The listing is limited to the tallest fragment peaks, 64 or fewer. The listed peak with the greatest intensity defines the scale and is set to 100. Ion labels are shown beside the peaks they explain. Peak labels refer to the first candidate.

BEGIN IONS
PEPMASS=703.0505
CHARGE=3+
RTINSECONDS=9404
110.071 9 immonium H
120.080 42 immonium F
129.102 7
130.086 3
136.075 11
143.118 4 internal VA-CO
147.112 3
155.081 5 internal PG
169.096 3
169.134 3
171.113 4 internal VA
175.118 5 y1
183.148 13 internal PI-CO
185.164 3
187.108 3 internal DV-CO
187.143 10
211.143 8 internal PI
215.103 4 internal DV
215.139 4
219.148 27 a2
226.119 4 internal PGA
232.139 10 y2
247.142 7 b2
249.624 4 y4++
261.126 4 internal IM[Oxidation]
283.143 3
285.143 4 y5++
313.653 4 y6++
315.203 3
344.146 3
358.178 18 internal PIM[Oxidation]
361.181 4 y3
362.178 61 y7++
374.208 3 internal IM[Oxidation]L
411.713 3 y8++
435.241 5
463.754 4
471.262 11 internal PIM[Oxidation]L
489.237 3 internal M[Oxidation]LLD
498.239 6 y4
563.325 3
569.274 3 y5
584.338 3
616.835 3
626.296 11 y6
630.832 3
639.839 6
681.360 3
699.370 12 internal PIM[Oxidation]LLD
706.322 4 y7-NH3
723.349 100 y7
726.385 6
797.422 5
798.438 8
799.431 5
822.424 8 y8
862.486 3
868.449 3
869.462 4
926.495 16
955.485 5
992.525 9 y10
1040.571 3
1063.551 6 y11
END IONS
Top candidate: FVPIM[Oxidation]LLDVAGLVPGAHEGR
Confidence: 0.99
PTMs: oxidation on M5
Chemical formula: C96H155N25O26S
Theoretical neutral mass: 2106.1296 Da
Precursor error: +0.0 ppm
Intensity explained: 75%
Bonds covered: 11 of 19
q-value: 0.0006
Measured neutral mass: 2106.130 Da
Residues the ladder does not order: F1-V2, P3-V9, G11-L12

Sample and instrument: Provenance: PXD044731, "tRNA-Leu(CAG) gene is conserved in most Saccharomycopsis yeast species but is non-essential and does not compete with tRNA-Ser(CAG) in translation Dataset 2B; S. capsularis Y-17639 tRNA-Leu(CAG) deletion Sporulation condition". Sample organism: Saccharomycopsis capsularis. Sample details: strain: NRRL Y-17639; genotype: tRNA-Leu(CAG) deletion; material: cells; treatment: sporulation condition; medium: YM agar; time: 24 days at 25 °C. The proteins were cleaved with trypsin. Instrument: Q Exactive, HCD.